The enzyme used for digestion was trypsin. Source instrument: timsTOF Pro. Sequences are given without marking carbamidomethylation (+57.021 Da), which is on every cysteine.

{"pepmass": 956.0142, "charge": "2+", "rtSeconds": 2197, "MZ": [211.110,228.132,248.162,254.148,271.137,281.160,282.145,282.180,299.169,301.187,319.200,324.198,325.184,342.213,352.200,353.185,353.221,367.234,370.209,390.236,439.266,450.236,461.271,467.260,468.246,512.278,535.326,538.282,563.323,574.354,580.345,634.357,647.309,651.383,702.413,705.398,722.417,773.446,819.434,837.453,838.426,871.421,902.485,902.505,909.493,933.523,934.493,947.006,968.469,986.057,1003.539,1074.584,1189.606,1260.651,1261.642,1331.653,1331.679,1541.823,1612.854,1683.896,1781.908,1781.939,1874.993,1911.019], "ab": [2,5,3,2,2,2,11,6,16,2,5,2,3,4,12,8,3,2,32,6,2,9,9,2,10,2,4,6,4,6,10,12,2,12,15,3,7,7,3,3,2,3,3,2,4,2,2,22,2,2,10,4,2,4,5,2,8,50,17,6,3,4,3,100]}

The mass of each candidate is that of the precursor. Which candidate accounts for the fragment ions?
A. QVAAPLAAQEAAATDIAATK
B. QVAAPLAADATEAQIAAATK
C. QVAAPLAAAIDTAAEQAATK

B - QVAAPLAADATEAQIAAATK.

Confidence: high, 99%
Peaks accounted for: 211.110 b2-NH3, 228.132 b2, 248.162 y2, 281.160 b3-H2O, 282.145 b3-NH3, 282.180 int(APL), 299.169 b3, 301.187 y3-H2O, 319.200 y3, 342.213 a4, 352.200 b4-H2O, 353.185 b4-NH3, 353.221 int(AAPL), 370.209 b4, 390.236 y4, 439.266 a5, 450.236 b5-NH3, 461.271 y5, 467.260 b5, 468.246 int(PLAAD), 563.323 b6-NH3, 574.354 y6, 580.345 b6, 634.357 b7-NH3, 651.383 b7, 702.413 y7, 705.398 b8-NH3, 722.417 b8, 773.446 y8, 819.434 b9-H2O, 837.453 b9, 902.485 y9, 947.006 p-H2O^2, 1003.539 y10, 1074.584 y11, 1189.606 y12, 1260.651 y13, 1331.679 y14, 1541.823 y16, 1612.854 y17, 1683.896 y18, 1911.019 p